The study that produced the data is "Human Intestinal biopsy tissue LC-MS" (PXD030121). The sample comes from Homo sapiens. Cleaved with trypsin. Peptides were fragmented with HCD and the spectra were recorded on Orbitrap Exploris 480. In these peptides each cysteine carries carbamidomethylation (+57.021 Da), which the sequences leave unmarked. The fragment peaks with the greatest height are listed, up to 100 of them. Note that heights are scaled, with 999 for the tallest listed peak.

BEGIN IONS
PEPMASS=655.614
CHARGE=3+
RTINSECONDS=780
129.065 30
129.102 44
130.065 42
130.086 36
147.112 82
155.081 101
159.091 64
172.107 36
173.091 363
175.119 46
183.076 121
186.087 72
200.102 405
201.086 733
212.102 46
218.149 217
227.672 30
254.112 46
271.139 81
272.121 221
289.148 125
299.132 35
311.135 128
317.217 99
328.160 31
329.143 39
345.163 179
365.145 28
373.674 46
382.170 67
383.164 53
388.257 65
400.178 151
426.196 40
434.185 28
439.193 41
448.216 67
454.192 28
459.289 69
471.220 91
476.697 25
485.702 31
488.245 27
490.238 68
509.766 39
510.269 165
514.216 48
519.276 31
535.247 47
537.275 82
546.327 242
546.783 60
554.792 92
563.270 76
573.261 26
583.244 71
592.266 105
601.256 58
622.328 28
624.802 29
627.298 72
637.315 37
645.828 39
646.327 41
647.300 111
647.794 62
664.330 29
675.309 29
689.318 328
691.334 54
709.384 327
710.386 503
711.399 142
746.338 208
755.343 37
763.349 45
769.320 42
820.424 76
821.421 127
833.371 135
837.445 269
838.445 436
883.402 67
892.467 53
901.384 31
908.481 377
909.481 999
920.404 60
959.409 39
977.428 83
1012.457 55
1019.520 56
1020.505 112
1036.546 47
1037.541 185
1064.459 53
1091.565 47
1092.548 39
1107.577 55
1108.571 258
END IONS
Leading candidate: NPSSAGSWNSGSSGPGSTGN[+0.9840]R
Estimated confidence: fairly confident
Also possible: none
PTMs: deamidation on N20
Elemental formula: C77H117N27O34
Calculated monoisotopic mass: 1963.8256 Da
Matched intensity: 17%
Backbone bonds with an ion: 13 of 20
Protein match: Fibrinogen alpha chain (FGA, P02671)
Position in protein: 288-308
Organism: Homo sapiens
Order not fixed by the main ion series: N1-P2, S4-S7, W8-N9, T18-N20
Identified fragments: 159.091 [imm. W]; 175.119 [y1]; 212.102 [b2]; 271.139 [a3]; 299.132 [b3]; 345.163 [y7++]; 373.674 [y8++]; 439.193 [b5-H2O]; 448.216 [y4]; 535.247 [y5]; 573.261 [a7]; 583.244 [b7-H2O]; 592.266 [y6]; 601.256 [b7]; 689.318 [y7]; 746.338 [y8]; 769.320 [b8-H2O]; 833.371 [y9]; 901.384 [b9]; 920.404 [y10]; 959.409 [y11-H2O]; 977.428 [y11]; 1064.459 [y12]